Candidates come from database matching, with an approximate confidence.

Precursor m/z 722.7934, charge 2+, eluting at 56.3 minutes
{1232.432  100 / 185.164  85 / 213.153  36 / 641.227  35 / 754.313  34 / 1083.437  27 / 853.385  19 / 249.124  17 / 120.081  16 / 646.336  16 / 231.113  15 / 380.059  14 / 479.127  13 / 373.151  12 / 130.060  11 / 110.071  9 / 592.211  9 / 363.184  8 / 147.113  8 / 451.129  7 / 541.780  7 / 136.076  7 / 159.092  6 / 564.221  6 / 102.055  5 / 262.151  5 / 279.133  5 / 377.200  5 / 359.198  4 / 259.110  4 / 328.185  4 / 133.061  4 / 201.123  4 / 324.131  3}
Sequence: VLC(+45.99)DDVIC(+45.99)DETK
Assignment confidence: 99%
Monoisotopic mass: 1443.5754 Da | Error: -2.2 ppm | Explained intensity: 65% | Protein match: Collagen alpha-1(I) chain (COL1A1, P02452) | Residues: 68-79 | Precursor neutral mass: 1443.572 Da | Residues the ladder does not order: V1-L2, C8-D9, E10-T11
Fragment ions:
102.06	imm(E)
147.11	y1
185.16	a2
328.19	internal-DVI
359.20	y3-H2O
377.20	y3
380.06	internal-C(+45.99)DD
479.13	internal-C(+45.99)DDV
592.21	b5
641.23	y5
754.31	y6
853.39	y7
1083.44	y9
1232.43	y10

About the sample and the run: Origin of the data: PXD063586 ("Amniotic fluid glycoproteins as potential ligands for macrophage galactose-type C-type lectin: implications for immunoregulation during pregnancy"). Origin (species): Homo sapiens. The study tests whether human amniotic fluid glycoproteins bind the macrophage galactose-type C-type lectin (MGL, CLEC10A), a possible immunoregulatory route during pregnancy. Amniotic fluid proteins were isolated by MGL pull-down and by the GalNAc-binding lectins WFL and VVL, and identified by LC-MS/MS. MGL-isolated proteins were also separated by gel into fractions. The digest was prepared with trypsin. The peptides were measured on Orbitrap Exploris 480.